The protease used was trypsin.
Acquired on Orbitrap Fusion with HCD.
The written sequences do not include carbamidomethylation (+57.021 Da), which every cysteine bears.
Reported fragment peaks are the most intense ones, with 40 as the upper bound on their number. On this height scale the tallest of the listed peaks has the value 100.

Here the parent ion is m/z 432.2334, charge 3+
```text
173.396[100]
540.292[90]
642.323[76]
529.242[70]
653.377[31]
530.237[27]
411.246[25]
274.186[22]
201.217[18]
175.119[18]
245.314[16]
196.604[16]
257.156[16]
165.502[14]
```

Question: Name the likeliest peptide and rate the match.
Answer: ERDQLLEHVR (confident)

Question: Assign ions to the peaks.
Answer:
  175.12 y1
  257.16 y2-NH3
  274.19 y2
  411.25 y3
  529.24 b4
  540.29 y4
  642.32 b5
  653.38 y5

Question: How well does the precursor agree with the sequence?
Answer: Using the theoretical m/z of 432.2336, one obtains an error of -0.4 ppm.

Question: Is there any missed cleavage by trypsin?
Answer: Missed sites: 1, after R2.